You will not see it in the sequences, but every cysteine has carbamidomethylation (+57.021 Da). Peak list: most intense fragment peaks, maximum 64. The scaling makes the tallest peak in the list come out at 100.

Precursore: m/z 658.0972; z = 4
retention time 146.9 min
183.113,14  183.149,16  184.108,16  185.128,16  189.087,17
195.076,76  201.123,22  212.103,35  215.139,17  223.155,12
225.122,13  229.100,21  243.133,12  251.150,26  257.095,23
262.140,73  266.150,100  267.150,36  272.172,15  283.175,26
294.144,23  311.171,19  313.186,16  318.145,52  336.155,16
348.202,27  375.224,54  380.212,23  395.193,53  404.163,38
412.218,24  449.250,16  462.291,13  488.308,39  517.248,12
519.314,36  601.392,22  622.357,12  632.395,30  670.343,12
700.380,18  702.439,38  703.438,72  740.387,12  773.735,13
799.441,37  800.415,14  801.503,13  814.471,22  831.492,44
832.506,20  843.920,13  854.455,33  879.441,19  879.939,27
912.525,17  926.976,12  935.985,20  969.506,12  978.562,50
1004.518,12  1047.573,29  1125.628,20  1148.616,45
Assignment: (+26.02)-QGVTPLHLASQEGHTDMVTLLLDK
Reliability: 80%
Neutral mass: 2628.360 Da
Interpreted peaks: 262.140 y2; 375.224 y3; 488.308 y4; 601.392 y5; 702.439 y6; 801.503 y7; 1047.573 y9; 1148.616 y10; 800.415 y14++; 843.920 y15++; 879.441 y16++; 935.985 y17++; 1004.518 y18++; 773.735 y21+++; 212.103 b2; 311.171 b3; 412.218 b4; 622.357 b6; 380.212 b7++; 926.976 y17-H2O++; 195.076 b2-NH3; 294.144 b3-NH3; 395.193 b4-NH3; 184.108 a2; 283.175 a3; 183.113 internal-VT-H2O; 185.128 internal-LA; 201.123 internal-VT; 215.139 internal-TL; 223.155 internal-LH-CO; 251.150 internal-LH; 348.202 internal-PLH; 449.250 internal-TPLH; 879.939 y16++ isotope

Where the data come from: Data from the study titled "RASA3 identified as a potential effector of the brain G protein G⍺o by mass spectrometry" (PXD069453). Taxonomy: Mus musculus. Whole brain lysate pretreated with GDP or GTPγS; anti-Gαo or control IgG crosslinked-bead IP; short SDS-PAGE gel plug, in-gel trypsin digestion; nanoACQUITY UPLC C18, Q Exactive Plus DDA HCD. Proteins were digested with trypsin. Spectra were acquired on Q Exactive Plus.